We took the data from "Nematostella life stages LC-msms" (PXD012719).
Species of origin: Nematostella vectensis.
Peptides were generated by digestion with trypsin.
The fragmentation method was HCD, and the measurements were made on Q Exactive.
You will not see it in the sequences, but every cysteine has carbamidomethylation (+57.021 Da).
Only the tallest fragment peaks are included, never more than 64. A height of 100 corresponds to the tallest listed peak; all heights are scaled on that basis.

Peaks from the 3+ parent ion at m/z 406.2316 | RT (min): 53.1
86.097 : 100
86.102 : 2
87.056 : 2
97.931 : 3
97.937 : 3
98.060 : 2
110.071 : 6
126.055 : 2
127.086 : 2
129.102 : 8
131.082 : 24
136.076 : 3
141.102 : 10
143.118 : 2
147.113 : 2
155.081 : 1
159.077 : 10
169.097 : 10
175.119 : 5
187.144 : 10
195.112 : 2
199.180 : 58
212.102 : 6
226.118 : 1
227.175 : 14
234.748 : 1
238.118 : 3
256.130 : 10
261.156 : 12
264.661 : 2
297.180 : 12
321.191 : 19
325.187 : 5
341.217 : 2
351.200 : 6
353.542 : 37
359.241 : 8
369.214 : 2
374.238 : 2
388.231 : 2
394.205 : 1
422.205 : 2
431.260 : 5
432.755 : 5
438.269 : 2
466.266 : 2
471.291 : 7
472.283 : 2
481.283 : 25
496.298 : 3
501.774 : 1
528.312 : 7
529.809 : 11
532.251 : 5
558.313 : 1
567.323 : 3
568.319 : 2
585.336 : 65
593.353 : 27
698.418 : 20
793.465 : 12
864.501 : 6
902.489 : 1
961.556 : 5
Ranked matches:
  SAPPASLPHALR, 99%
Elemental formula: C54H89N17O15; Precursor mass error: +0.5 ppm; Intensity explained: 57%; Protein match: Elongation factor 1 beta central acidic region eukaryote domain-containing protein (NEMVEDRAFT_v1g173281, A7SQR0); Location: 43-54; Neutral mass: 1215.673 Da; Stretches of unproven order: S1-A2, S6-L7, A10-L11
Peaks accounted for: 175.119 y1+ +R, 359.241 y3+ +AL, 496.298 y4+ +H, 593.353 y5+ +P, 297.180 y5++, 793.465 y7+ +SL, 864.501 y8+ +A, 432.755 y8++, 961.556 y9+ +P, 481.283 y9++, 321.191 y9+++, 529.809 y10++ +P, 353.542 y10+++, 159.077 b2+ +SA, 256.130 b3+ +P, 388.231 y7-H2O++, 472.283 y9-H2O++, 238.118 b3-H2O+, 131.082 a2+, 141.102 int. AP-CO, 169.097 int. AP, 195.112 int. PP, 369.214 int. PASL, 466.266 int. PPASL, 86.097 imm L/I, 110.071 imm H